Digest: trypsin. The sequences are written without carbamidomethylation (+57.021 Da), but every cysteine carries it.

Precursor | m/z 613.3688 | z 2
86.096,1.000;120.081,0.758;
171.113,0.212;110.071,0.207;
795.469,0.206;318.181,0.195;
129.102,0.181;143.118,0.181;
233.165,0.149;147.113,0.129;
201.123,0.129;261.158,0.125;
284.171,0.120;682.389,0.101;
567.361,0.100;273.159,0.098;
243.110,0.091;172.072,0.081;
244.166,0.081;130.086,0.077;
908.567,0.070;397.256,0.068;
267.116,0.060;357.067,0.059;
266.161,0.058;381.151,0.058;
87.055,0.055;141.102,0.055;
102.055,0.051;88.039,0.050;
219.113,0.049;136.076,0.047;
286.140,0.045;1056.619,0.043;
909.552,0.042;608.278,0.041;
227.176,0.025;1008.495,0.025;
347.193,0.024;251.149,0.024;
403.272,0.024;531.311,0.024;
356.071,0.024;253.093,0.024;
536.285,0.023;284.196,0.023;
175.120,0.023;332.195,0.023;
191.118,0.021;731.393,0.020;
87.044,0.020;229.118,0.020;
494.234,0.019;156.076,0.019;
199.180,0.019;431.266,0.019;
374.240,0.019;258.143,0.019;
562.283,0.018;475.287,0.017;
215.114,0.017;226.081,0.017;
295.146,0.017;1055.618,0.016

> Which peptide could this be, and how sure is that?
VAFLLDGILHK, probability 0.99

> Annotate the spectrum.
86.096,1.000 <immonium L/I>;120.081,0.758 <immonium F>;
171.113,0.212 <b2>;110.071,0.207 <immonium H>;
795.469,0.206 <y7>;318.181,0.195 <b3>;
129.102,0.181 <y1-H2O>;143.118,0.181 <a2>;
233.165,0.149 <internal FL-CO>;147.113,0.129 <y1>;
201.123,0.129 <internal LD-CO>;261.158,0.125 <internal FL>;
284.171,0.120 <y2>;682.389,0.101 <y6>;
567.361,0.100 <y5>;273.159,0.098 <unknown>;
243.110,0.091 <unknown>;172.072,0.081 <unknown>;
244.166,0.081 <unknown>;130.086,0.077 <y1-NH3>;
908.567,0.070 <unknown>;397.256,0.068 <y3>;
267.116,0.060 <unknown>;357.067,0.059 <unknown>;
266.161,0.058 <y2-H2O>;381.151,0.058 <unknown>;
87.055,0.055 <unknown>;141.102,0.055 <unknown>;
102.055,0.051 <unknown>;88.039,0.050 <immonium D>;
219.113,0.049 <internal AF>;136.076,0.047 <unknown>;
286.140,0.045 <internal LDG>;1056.619,0.043 <unknown>;
909.552,0.042 <unknown>;608.278,0.041 <unknown>;
227.176,0.025 <internal LL>;1008.495,0.025 <unknown>;
347.193,0.024 <unknown>;251.149,0.024 <internal LH>;
403.272,0.024 <a4>;531.311,0.024 <b10-H2O^2+>;
356.071,0.024 <unknown>;253.093,0.024 <unknown>;
536.285,0.023 <unknown>;284.196,0.023 <internal GIL>;
175.120,0.023 <unknown>;332.195,0.023 <internal AFL>;
191.118,0.021 <internal AF-CO>;731.393,0.020 <unknown>;
87.044,0.020 <unknown>;229.118,0.020 <internal LD>;
494.234,0.019 <unknown>;156.076,0.019 <unknown>;
199.180,0.019 <internal LL-CO>;431.266,0.019 <b4>;
374.240,0.019 <unknown>;258.143,0.019 <unknown>;
562.283,0.018 <unknown>;475.287,0.017 <unknown>;
215.114,0.017 <unknown>;226.081,0.017 <unknown>;
295.146,0.017 <unknown>;1055.618,0.016 <y9>